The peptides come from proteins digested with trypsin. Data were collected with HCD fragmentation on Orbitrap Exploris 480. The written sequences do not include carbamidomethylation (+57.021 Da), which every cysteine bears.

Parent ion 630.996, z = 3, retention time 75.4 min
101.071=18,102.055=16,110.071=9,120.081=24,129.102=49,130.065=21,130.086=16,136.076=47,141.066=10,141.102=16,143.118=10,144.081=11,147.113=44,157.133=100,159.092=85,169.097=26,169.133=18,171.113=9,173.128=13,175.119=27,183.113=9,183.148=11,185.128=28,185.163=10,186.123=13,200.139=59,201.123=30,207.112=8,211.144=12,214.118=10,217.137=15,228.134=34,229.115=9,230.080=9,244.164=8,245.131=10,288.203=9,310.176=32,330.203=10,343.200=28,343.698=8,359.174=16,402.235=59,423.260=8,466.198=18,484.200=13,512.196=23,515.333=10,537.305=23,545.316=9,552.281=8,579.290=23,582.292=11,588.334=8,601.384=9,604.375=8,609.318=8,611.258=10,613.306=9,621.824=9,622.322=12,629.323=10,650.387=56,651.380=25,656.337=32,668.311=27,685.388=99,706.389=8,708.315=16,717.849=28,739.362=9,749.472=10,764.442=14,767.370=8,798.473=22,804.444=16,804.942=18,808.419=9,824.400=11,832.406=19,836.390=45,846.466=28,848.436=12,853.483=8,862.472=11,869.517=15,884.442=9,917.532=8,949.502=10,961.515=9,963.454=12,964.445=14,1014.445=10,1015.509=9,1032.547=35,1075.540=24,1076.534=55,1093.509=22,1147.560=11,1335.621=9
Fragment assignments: 147.11 y1 +K; 402.24 y4 +PAS; 588.33 y6 +SV; 685.39 y7 +P; 343.20 y7^2; 798.47 y8 +L; 869.52 y9 +A; 466.20 b5; 579.29 b6 +I; 836.39 b8 +EQ; 1093.51 b10 +WA; 129.10 y1-18; 130.09 y1-17; 101.07 imm(Q); 102.06 imm(E); 110.07 imm(H); 159.09 imm(W)
Best candidate: GHEAAIEQWALPSVPASK (secure, 99%)
Elemental formula: C85H131N23O26 | Calculated monoisotopic mass: 1889.9636 Da | Backbone bonds with an ion: 9 of 17 | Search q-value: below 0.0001 | Source protein: beta-galactosidase (DWX27_02165, A0A3E4KPG3) | Protein positions: 722-739 | Organism: Bacteroides intestinalis | Stretches of unproven order: G1-A5, E7-Q8, S13-V14, P15-S17